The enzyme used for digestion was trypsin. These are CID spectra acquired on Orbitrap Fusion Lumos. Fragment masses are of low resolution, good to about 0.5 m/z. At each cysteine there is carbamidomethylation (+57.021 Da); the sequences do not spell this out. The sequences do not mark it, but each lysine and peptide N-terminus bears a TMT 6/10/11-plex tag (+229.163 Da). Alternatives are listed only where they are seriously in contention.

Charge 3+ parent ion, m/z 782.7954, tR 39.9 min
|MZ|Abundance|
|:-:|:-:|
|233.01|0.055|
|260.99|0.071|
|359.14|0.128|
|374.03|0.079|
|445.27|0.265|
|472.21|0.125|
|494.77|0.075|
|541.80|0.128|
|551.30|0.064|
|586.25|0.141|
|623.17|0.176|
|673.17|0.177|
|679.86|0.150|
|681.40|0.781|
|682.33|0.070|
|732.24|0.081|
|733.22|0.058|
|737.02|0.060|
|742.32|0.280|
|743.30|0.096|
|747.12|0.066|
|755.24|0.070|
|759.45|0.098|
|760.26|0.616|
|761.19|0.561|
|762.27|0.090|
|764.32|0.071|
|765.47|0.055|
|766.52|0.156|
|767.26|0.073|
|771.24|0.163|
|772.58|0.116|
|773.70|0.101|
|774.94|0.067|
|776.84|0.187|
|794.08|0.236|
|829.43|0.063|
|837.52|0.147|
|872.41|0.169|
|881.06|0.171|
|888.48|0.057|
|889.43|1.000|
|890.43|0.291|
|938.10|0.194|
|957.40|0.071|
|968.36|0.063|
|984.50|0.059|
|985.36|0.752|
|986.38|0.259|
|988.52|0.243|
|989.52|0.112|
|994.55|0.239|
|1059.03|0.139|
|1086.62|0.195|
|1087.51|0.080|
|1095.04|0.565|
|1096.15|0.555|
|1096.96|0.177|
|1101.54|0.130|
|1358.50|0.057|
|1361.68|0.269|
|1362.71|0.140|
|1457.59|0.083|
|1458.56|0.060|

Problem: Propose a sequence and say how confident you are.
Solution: ELNSSPQPYLVPFLKR
Estimated confidence: very high, 99%

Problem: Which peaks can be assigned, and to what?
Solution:
ion	m/z
b1	359.14
y5++	445.27
b2	472.21
y6++	494.77
b8++	541.80
y7++	551.30
b3	586.25
b9++	623.17
b4	673.17
b10++	679.86
y9++	681.40
a5	732.24
b5-H2O	742.32
b5-H2O M+1	743.30
b5	760.26
precursor-H2O+++	776.84
y11++	794.08
y12++	837.52
y13++	881.06
y5	889.43
y5 M+1	890.43
y14++	938.10
a7	957.40
b7-NH3	968.36
b7	985.36
b7 M+1	986.38
y6	988.52
y6 M+1	989.52
y15++	994.55
b15++	1086.62
y7	1101.54
b10	1358.50
y9	1361.68
y9 M+1	1362.71
b11	1457.59
b11 M+1	1458.56

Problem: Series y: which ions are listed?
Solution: y5, y6, y7, y9, y11, y12, y13, y14 and y15.